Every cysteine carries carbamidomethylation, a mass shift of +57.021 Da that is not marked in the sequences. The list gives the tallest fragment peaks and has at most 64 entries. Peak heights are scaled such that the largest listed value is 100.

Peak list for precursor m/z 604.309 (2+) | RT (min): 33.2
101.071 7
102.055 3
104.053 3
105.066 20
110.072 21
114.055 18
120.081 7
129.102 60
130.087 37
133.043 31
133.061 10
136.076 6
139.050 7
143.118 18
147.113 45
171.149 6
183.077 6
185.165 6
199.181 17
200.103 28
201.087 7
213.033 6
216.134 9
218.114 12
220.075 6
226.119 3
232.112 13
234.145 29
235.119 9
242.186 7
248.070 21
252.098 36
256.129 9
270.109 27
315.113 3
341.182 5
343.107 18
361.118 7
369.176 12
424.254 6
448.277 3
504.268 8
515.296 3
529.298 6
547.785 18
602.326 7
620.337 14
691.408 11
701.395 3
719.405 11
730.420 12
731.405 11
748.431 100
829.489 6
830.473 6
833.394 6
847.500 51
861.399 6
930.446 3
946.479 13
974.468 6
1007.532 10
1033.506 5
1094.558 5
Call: [Acetyl]-ASCVGSRTLSK
Conf.: 0.99
Modifications: acetylation on the N-terminus
Explained intensity: 60%
Bond coverage: 8 of 10
Observed mass: 1206.603 Da
Peaks accounted for: b(1) 114.055; y(1)-H2O 129.102; y(1)-NH3 130.087; Imm-C(cam) 133.043; y(1) 147.113; b(2)-H2O 183.077; b(2) 201.087; y(2)-H2O 216.134; SC-CO internal 220.075; y(2) 234.145; SC internal 248.070; b(3)-H2O 343.107; b(3) 361.118; y(8)(2+) 424.254; y(4) 448.277; y(9)(2+) 504.268; y(10)(2+) 547.785; y(6) 691.408; y(7)-H2O 730.420; y(7)-NH3 731.405; y(7) 748.431; y(8)-H2O 829.489; y(8)-NH3 830.473; y(8) 847.500; a(9) 946.479; b(9) 974.468; y(9) 1007.532; y(10) 1094.558

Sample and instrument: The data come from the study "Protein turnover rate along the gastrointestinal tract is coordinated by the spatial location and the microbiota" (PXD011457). Material from Mus musculus was analysed. Experimental condition: fraction: SAX fraction pH 11. Protein cleavage by trypsin. Fragmentation was done with HCD.